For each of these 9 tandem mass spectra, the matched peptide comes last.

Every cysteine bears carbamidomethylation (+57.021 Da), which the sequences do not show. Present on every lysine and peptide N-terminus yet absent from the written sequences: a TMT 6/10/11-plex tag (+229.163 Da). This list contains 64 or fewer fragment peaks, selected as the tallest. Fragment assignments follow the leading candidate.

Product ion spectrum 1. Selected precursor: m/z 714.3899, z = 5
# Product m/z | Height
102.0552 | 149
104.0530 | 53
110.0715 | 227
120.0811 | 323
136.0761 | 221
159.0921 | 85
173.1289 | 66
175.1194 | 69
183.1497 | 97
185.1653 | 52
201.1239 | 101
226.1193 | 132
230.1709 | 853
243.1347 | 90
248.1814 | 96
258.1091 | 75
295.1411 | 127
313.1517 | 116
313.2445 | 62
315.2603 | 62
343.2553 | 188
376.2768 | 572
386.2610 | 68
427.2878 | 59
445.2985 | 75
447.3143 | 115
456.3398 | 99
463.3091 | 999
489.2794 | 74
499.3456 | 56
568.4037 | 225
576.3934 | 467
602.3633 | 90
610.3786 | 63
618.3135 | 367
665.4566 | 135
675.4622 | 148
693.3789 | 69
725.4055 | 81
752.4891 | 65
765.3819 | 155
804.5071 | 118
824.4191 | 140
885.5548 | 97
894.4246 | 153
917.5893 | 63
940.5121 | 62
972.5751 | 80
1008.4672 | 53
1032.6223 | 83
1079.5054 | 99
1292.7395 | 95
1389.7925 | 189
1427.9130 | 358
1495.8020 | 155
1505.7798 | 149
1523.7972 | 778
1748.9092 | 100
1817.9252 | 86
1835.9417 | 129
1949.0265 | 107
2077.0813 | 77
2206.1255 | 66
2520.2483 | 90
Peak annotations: y2 (463.31) | intact tag (230.17) | b9 (1523.80) | y1 (376.28) | y3 (576.39) | b3 (618.31) | immonium F (120.08) | b1 (343.26) | b4 (765.38) | a9 (1495.80) | b5 (894.42) | b9-H2O (1505.78) | immonium E (102.06) | y4 (675.46) | int PQ (226.12) | b12 (1835.94) | int PQS-H2O (295.14) | y5 (804.51) | int PQS (313.15) | b13 (1949.03) | int SI (201.12) | b11 (1748.91) | b7 (1079.51) | int IE (243.13) | b19-H2O (2520.25) | b12-H2O (1817.93) | b14 (2077.08) | y2-H2O (445.30) | int QE (258.11) | int SI-CO (173.13) | b15 (2206.13) | y6 (917.59) | a1 (315.26) | b6 (1008.47)
Assignment: ICDFENASKPQSIQESTGSIIEVLSK 99%
Mass error: +0.6 ppm; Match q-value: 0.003; Protein: Peroxisomal multifunctional enzyme type 2 (HSD17B4, P51659); Protein positions: 276-301; Precursor neutral mass: 3566.913 Da

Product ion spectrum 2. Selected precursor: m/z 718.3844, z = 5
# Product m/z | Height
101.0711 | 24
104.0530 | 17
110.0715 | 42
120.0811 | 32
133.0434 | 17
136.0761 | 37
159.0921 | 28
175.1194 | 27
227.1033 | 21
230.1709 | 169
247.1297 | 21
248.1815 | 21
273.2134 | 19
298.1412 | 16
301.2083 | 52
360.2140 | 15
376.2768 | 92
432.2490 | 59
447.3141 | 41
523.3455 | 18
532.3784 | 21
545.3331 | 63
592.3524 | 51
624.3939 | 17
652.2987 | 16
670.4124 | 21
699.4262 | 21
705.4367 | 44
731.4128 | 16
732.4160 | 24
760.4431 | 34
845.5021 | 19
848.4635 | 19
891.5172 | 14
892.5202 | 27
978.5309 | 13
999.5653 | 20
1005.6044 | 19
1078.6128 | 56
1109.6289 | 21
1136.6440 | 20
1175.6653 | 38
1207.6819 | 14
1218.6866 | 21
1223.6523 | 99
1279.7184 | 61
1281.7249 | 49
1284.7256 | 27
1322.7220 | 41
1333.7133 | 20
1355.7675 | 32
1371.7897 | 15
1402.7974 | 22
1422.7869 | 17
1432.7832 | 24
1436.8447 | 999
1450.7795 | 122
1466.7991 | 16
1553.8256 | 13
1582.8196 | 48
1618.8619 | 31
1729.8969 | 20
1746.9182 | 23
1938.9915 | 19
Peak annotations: intact tag (230.17) | b8 (1450.78) | b6 (1223.65) | y1 (376.28) | y2 (447.31) | b7 (1322.72) | y5 (760.44) | immonium F (120.08) | immonium Q (101.07) | y9-CH4SO (1402.80) | immonium C(cam) (133.04) | immonium M (104.05) | a8 (1422.79) | b3 (652.30) | y9 (1466.80)
Assignment: CFDVKDVQMLQDAISKM(ox)DPTDAK 90%
Mass error: -0.0 ppm; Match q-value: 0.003; Protein: Hsp90 co-chaperone Cdc37 (CDC37, Q16543); Protein positions: 308-330; Precursor neutral mass: 3586.886 Da

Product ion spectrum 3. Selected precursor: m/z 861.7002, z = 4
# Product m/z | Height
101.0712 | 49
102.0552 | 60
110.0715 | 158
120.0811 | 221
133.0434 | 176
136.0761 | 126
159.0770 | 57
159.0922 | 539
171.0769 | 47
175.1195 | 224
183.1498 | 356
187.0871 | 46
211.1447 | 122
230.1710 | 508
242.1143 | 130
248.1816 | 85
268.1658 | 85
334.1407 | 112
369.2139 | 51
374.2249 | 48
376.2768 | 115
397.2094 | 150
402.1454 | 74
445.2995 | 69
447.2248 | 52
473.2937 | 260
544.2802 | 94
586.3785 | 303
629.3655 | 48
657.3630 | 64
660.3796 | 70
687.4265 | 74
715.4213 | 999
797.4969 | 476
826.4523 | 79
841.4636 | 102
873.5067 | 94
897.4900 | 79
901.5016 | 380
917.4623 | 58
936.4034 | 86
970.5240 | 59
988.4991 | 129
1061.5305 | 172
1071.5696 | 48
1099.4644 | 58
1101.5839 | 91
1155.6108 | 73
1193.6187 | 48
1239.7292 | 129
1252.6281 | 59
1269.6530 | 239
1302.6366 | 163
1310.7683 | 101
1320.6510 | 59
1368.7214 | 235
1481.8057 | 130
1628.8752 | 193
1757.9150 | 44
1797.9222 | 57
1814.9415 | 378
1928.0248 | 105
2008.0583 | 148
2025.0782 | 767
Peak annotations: b5 (715.42) | y16 (2025.08) | immonium W (159.09) | intact tag (230.17) | y5 (797.50) | b6 (901.50) | y14 (1814.94) | int PI-CO (183.15) | b4 (586.38) | b3 (473.29) | y9 (1269.65) | y10 (1368.72) | y1 (175.12) | immonium F (120.08) | y12 (1628.88) | immonium C(cam) (133.04) | b7 (1061.53) | b10-H2O (1302.64) | immonium H (110.07) | int PIGE (397.21) | y16-NH3 (2008.06) | y11 (1481.81) | int PI (211.14) | int GEF (334.14) | y15 (1928.02) | int PIGEF (544.28) | a6 (873.51) | int PIG (268.17) | a5 (687.43) | y8 (1155.61) | a3 (445.30) | int PIGEFL (657.36) | immonium E (102.06) | b10 (1320.65) | y9-NH3 (1252.63) | b15-H2O (1797.92) | int TG (159.08) | int IGEF (447.22) | b2 (374.22) | y13 (1757.92)
Assignment: SGVLEWCTGTVPIGEFLVNNEDGAHKR 99%
Mass error: +0.2 ppm; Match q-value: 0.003; Protein: Serine-protein kinase ATM (ATM, Q13315); Protein positions: 2764-2790; Precursor neutral mass: 3442.772 Da

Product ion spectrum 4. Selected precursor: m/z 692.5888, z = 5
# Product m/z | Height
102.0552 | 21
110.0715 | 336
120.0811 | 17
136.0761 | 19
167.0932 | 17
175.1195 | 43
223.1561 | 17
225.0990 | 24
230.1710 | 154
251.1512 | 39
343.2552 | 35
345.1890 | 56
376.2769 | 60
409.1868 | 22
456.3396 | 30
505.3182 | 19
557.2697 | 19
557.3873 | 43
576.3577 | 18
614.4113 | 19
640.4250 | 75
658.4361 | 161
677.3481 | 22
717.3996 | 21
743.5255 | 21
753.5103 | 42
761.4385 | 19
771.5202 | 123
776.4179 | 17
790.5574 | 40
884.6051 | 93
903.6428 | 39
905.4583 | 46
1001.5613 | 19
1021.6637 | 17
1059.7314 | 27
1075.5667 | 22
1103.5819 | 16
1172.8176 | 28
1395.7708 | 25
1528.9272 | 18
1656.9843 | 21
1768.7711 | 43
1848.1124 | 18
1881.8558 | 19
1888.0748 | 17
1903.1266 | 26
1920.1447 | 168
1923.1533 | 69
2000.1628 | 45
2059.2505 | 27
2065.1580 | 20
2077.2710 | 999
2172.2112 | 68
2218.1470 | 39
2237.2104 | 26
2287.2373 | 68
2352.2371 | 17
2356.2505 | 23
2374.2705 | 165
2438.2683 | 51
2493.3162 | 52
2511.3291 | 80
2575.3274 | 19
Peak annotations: immonium H (110.07) | y18-CH4SO (2374.27) | b4 (658.44) | intact tag (230.17) | b5 (771.52) | b6 (884.61) | y19-CH4SO (2511.33) | b4-H2O (640.43) | y16-CH4SO (2172.21) | y17-CH4SO (2287.24) | y3-CH4SO (345.19) | y18 (2438.27) | y14-CH4SO (2000.16) | y1 (175.12) | b3 (557.39) | b5-H2O (753.51) | b1 (343.26) | b2 (456.34) | b11 (1395.77) | y3 (409.19) | y11-CH4SO (1656.98) | immonium E (102.06) | a5 (743.53) | y19 (2575.33) | y5-CH4SO (557.27) | y7-CH4SO (1001.56) | y10-CH4SO (1528.93) | b7 (1021.66)
Assignment: LLTTILHSDGDLTEQGKISKPDM(ox)SR 90%
Mass error: +0.5 ppm; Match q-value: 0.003; Protein: Sister chromatid cohesion protein PDS5 homolog B (PDS5B, Q9NTI5); Protein positions: 853-877; Precursor neutral mass: 3457.908 Da

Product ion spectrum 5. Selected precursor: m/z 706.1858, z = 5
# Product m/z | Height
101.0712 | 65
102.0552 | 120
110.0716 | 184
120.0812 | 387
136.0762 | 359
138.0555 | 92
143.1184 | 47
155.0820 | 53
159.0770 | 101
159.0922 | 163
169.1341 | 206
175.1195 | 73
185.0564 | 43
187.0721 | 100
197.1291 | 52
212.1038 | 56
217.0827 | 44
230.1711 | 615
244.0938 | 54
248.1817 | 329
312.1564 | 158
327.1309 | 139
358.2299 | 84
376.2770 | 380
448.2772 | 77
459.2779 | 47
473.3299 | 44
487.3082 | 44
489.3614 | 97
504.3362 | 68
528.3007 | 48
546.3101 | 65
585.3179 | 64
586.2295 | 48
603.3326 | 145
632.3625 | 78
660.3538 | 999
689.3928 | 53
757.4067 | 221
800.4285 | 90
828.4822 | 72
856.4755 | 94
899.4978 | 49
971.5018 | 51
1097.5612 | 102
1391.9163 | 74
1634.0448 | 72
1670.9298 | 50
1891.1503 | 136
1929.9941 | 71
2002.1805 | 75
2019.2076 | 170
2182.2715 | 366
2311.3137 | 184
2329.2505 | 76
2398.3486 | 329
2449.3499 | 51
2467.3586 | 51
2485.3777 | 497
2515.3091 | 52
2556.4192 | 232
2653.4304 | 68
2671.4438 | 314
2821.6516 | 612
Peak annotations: b5 (660.35) | intact tag (230.17) | y16 (2485.38) | immonium F (120.08) | y1 (376.28) | y13 (2182.27) | immonium Y (136.08) | y15 (2398.35) | y18 (2671.44) | y17 (2556.42) | b6 (757.41) | int PV-CO (169.13) | y14 (2311.31) | y12 (2019.21) | int PVD (312.16) | b4 (603.33) | y11 (1891.15) | immonium E (102.06) | int AS (159.08) | int DA (187.07) | y2 (489.36) | b7 (856.48) | b1 (358.23) | a5 (632.36) | y12-NH3 (2002.18) | y7 (1391.92) | a7 (828.48) | y9 (1634.04) | y18-H2O (2653.43) | b3 (546.31) | immonium Q (101.07) | b4-H2O (585.32) | int GGP (212.10) | int GP (155.08) | int PV (197.13) | y16-H2O (2467.36) | b8 (971.50) | b3-H2O (528.30) | b2 (459.28) | int SE (217.08)
Assignment: QTSGGPVDASSEYQQELERELFKLK 99%
Mass error: +0.1 ppm; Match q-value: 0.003; Protein: ATP synthase peripheral stalk subunit F6, mitochondrial (ATP5PF, P18859); Protein positions: 55-79; Precursor neutral mass: 3525.893 Da

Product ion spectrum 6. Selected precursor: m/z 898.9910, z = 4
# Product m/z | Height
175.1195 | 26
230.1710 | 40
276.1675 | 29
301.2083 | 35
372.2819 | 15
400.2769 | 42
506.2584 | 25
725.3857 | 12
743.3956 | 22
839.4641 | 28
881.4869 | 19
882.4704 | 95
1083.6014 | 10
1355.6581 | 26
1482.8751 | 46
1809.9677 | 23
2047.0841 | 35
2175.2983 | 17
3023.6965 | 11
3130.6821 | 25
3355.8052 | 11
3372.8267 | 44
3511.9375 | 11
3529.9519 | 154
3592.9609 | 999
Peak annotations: parent (3592.96) | b10 (1482.88) | b2 (400.28) | intact tag (230.17) | y17-CH4SO (2047.08) | b1 (301.21) | y2 (276.17) | y12 (1355.66) | y1 (175.12) | y4 (506.26) | y14 (1809.97) | a2 (372.28) | b23-CH4SO (3023.70)
Assignment: AVPLNASKQDGPM(ox)PKPHSVSLNDTETR 90%
Mass error: +1.7 ppm; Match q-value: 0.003; Protein: Vesicle-associated membrane protein-associated protein A (VAPA, Q9P0L0); Protein positions: 147-173; Precursor neutral mass: 3591.935 Da

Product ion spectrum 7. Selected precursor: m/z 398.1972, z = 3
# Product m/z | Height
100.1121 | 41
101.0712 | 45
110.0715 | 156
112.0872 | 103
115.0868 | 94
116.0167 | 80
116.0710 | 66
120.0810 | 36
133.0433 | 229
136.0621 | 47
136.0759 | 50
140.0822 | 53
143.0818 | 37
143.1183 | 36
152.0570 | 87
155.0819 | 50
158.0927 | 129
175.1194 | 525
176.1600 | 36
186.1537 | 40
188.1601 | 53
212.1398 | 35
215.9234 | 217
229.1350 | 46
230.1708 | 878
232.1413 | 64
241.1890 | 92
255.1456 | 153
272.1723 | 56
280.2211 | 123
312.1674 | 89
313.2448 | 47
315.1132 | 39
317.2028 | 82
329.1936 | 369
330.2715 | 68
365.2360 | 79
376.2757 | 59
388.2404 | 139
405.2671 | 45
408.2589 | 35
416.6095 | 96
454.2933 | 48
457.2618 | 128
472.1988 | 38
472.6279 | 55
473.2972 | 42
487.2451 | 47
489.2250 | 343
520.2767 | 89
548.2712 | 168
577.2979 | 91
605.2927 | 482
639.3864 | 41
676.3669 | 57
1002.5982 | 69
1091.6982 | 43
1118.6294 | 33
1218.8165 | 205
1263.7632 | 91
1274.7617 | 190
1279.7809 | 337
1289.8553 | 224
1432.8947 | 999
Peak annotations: intact tag (230.17) | y1 (175.12) | b4 (605.29) | y3 (329.19) | y4 (489.23) | immonium C(cam) (133.04) | b3 (548.27) | b2 (388.24) | y1-NH3 (158.09) | immonium R-NH3 (112.09) | a4 (577.30) | y3-NH3 (312.17) | a3 (520.28) | b1 (317.20) | y2 (232.14) | int CPG (315.11) | y4-NH3 (472.20)
Assignment: SACGVCPGR 99%
Mass error: +0.5 ppm; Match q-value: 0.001; Protein: Large ribosomal subunit protein eL34 (RPL34, P49207); Protein positions: 44-52; Precursor neutral mass: 1191.570 Da

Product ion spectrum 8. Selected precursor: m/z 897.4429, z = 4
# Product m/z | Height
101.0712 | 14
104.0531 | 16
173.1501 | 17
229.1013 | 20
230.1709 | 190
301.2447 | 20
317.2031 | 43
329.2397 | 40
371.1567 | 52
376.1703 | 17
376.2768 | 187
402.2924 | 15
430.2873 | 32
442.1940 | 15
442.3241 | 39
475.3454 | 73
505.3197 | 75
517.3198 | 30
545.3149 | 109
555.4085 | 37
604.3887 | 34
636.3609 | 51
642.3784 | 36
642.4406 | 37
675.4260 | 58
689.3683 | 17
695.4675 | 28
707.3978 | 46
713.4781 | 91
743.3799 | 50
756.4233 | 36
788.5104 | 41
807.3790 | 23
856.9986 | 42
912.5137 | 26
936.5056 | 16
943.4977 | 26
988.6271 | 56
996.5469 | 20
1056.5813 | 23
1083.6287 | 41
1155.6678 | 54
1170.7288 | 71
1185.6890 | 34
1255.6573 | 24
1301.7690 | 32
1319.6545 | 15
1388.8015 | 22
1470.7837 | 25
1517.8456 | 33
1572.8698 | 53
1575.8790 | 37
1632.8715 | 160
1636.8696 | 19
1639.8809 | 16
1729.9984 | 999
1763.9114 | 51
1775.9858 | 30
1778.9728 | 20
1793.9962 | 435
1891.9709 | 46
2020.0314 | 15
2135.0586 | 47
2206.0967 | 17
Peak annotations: intact tag (230.17) | y1 (376.28) | b11 (1632.87) | y2 (505.32) | b7 (1170.73) | y3 (636.36) | b12 (1763.91) | b15 (2135.06) | y4 (707.40) | b13 (1891.97) | b8-H2O++ (642.38) | b10 (1517.85) | b8 (1301.77) | b9 (1388.80) | b16 (2206.10) | y6 (936.51) | immonium M (104.05) | b14 (2020.03) | immonium Q (101.07)
Assignment: AVIKNADMSEDMQQDAVDCATQAMEK 98%
Mass error: +0.9 ppm; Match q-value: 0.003; Protein: Dynein light chain 2, cytoplasmic (DYNLL2, Q96FJ2); Protein positions: 6-31; Precursor neutral mass: 3585.742 Da

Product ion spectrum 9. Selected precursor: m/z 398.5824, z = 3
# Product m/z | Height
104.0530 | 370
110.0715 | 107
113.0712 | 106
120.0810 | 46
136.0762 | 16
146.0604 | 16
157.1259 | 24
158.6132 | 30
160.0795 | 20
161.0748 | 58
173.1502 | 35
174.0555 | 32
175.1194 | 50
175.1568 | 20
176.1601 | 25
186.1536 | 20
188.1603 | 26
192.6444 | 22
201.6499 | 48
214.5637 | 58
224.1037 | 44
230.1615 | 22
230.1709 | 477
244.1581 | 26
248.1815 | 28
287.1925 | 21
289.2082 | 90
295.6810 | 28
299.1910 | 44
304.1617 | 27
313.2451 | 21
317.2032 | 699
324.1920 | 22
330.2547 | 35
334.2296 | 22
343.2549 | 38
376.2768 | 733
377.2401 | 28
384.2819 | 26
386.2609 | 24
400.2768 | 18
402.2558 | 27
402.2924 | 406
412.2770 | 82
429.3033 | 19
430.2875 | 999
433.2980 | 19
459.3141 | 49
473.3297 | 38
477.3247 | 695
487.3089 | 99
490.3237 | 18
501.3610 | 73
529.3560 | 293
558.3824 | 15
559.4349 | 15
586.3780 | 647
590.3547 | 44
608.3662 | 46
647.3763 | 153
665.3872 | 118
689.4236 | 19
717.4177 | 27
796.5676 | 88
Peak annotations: b2 (430.29) | y1 (376.28) | b1 (317.20) | y2 (477.32) | b4 (586.38) | intact tag (230.17) | a2 (402.29) | immonium M (104.05) | b3 (529.36) | y4-H2O (647.38) | y4 (665.39) | a1 (289.21) | b2-H2O (412.28) | a3 (501.36) | y2-H2O (459.31) | y3 (608.37) | y3-H2O (590.35) | y3-H2O++ (295.68) | b5 (717.42) | y2-H2O++ (230.16) | y4-H2O++ (324.19) | a5 (689.42) | a4 (558.38)
Assignment: SIVGMTK 99%
Mass error: -0.1 ppm; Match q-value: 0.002; Protein: Sorting nexin-2 (SNX2, O60749); Protein positions: 212-218; Precursor neutral mass: 1192.725 Da

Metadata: Sample: Homo sapiens. The digest was prepared with trypsin. MS instrument: Q Exactive HF-X. Processing: isotope clusters collapsed and converted to charge 1; other peaks left as measured.